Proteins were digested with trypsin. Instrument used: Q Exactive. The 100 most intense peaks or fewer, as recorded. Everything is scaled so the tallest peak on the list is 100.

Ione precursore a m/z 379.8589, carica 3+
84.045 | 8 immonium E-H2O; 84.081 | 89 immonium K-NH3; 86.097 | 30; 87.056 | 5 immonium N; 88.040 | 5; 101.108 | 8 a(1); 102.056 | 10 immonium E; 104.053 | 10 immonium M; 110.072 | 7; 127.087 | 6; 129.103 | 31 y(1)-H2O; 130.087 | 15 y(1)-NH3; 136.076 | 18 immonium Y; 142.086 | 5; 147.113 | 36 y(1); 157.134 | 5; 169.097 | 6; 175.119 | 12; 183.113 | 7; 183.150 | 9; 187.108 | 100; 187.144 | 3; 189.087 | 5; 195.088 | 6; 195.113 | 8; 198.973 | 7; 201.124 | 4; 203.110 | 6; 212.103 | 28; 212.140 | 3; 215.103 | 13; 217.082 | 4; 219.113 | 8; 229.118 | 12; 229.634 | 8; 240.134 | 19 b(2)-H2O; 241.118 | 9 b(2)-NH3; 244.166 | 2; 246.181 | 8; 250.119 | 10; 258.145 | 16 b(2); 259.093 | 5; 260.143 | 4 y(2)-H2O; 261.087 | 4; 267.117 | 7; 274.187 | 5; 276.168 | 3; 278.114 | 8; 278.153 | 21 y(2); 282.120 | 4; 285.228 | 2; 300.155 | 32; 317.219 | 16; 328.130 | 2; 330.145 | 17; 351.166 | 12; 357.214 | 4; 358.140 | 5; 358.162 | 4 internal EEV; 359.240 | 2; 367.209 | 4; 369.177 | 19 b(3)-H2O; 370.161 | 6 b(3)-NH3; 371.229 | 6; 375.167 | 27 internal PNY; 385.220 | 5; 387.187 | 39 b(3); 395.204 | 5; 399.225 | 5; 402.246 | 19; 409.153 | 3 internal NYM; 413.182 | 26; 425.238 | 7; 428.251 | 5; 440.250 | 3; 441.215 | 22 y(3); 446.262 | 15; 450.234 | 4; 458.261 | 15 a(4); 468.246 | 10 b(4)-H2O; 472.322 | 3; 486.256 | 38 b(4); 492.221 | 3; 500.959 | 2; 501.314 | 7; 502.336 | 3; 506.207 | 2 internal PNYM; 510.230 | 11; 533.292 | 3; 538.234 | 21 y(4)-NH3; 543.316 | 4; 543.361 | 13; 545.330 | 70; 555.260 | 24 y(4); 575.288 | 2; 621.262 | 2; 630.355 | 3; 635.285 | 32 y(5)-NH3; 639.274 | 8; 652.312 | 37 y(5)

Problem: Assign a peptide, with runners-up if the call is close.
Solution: KEEVPNYMK - 99%

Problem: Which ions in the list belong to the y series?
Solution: y1, y2, y3, y4 and y5.

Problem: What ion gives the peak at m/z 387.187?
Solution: Peak at m/z 387.187, assigned b(3): the first 3 residues (KEE), charge 1+.

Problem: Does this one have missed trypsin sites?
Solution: 1: after K1.

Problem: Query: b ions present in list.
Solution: b2, b3 and b4.